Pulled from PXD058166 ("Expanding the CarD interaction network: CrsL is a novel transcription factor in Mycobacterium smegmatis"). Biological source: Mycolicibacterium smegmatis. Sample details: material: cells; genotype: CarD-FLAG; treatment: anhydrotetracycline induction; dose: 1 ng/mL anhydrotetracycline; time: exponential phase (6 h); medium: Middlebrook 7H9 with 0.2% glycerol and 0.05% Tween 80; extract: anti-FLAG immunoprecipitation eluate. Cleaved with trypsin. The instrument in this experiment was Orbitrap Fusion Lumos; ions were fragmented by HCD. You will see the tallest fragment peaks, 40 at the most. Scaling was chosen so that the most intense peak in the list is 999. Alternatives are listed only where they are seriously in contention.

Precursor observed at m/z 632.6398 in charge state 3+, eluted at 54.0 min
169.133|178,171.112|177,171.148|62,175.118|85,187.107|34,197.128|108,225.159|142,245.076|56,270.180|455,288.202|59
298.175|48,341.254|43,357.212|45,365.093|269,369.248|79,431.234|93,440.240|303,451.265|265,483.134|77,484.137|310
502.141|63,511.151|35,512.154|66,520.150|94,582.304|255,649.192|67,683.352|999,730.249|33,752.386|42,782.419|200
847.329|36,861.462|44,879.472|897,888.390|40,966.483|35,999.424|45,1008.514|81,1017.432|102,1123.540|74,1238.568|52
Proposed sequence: GLVVSSDDDEPVTMYLR
Probability correct: 99%
Other possibilities: none close
Modifications: none; Molecular formula: C81H130N20O30S; Theoretical neutral mass: 1894.8982 Da; Precursor mass error: -0.4 ppm; Explained intensity: 78%; Bond coverage: 13 of 16; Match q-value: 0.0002; From protein: DNA-directed RNA polymerase subunit alpha (rpoA, A0QSL8); Position in protein: 82-98; Taxon: Mycolicibacterium smegmatis; Measured neutral mass: 1894.898 Da
Fragment annotation:
169.133|178 (int. PV-CO),171.112|177 (b2),171.148|62 (?),175.118|85 (y1),187.107|34 (int. VS),197.128|108 (int. PV),225.159|142 (?),245.076|56 (int. DE),270.180|455 (b3),288.202|59 (y2)
298.175|48 (int. PVT),341.254|43 (a4),357.212|45 (?),365.093|269 (?),369.248|79 (b4),431.234|93 (y7-H2O++),440.240|303 (y7++),451.265|265 (y3),483.134|77 (?),484.137|310 (?)
502.141|63 (?),511.151|35 (?),512.154|66 (?),520.150|94 (?),582.304|255 (y4),649.192|67 (?),683.352|999 (y5),730.249|33 (?),752.386|42 (?),782.419|200 (y6)
847.329|36 (?),861.462|44 (y7-H2O),879.472|897 (y7),888.390|40 (b9),966.483|35 (?),999.424|45 (b10-H2O),1008.514|81 (y8),1017.432|102 (b10),1123.540|74 (y9),1238.568|52 (y10)